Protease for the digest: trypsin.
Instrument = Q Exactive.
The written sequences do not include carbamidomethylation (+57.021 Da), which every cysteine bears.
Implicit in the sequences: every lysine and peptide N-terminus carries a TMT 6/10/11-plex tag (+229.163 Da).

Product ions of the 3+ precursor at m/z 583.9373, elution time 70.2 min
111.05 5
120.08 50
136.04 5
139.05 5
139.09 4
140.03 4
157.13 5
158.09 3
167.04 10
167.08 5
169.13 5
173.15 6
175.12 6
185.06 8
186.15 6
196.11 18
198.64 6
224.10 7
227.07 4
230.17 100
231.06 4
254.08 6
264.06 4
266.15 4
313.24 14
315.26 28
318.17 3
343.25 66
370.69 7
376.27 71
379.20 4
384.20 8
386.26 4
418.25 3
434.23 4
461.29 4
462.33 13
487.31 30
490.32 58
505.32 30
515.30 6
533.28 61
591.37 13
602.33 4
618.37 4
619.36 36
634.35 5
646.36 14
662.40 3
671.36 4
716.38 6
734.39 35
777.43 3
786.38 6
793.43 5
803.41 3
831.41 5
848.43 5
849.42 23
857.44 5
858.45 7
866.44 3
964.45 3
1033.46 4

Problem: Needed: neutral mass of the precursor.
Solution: Subtract 1.00728 from the m/z and multiply the result by 3: 1748.790 Da.

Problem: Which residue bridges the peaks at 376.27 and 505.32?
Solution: The spacing of 129.05 matches glutamate (E), whose residue mass is 129.04.

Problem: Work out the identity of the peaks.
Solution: imm F 120.08, tag ion 230.17, internal DD 231.06, a1 315.26, b1 343.25, y1 376.27, a2 462.33, y2-H2O 487.31, b2 490.32, y2 505.32, a3 591.37, y3-NH3 602.33, b3 619.36, b4-H2O 716.38, b4 734.39, y5-H3PO4 803.41, b5-H2O 831.41, b5 849.42, b6 964.45, b7-H3PO4 1033.46

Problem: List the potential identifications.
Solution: LFEDDDS(ph)NEK
Estimated confidence: confident
Could also be: -

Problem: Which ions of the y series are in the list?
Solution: y1 and y2.

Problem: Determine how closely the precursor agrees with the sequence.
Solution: The calculated m/z equals 583.9377; accordingly, the error equals -0.6 ppm.